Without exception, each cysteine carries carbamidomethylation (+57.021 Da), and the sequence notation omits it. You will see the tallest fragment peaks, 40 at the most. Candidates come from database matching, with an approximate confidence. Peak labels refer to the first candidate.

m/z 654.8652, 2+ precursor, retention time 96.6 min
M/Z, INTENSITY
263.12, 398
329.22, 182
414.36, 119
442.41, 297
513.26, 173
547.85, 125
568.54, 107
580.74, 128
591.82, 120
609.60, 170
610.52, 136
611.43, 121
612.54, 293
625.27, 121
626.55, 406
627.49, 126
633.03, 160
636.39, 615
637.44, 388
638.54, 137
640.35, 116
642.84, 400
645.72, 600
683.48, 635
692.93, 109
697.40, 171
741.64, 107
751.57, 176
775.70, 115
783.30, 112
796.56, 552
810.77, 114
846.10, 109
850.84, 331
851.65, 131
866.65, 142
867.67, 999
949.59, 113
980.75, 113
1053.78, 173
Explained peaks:
- y5+, 612.54
- y6+, 683.48
- y7+, 796.56
- y8+, 867.67
- y9+, 980.75
- y10++, 547.85
- b3+, 329.22
- b4+, 442.41
- b5+, 513.26
- b6+, 626.55
- b7+, 697.40
- b10+, 1053.78
- a4+, 414.36
- precursor-H2O++, 645.72
- b6+ 13C, 627.49
Candidate: DVNIALANELTK(+8.01)
Estimated probability: 99%
PTMs: a heavy SILAC label on K12
Formula: C50[13C]6H97N13[15N]2O20
Intensity explained: 51%
Backbone bonds with an ion: 7 of 11
Protein match: Capsular polysaccharide biosynthesis protein CapO (capO, A0A0H3K6C8)
Measured neutral mass: 1307.716 Da

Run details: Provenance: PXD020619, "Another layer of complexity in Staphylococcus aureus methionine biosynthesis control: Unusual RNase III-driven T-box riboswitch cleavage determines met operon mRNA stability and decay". The sample material stems from Staphylococcus aureus subsp. aureus str. Newman. Peptides were produced with trypsin as the protease. Fragmentation was carried out by CID. Fragments were measured at unit resolution, so match them within 0.5 m/z.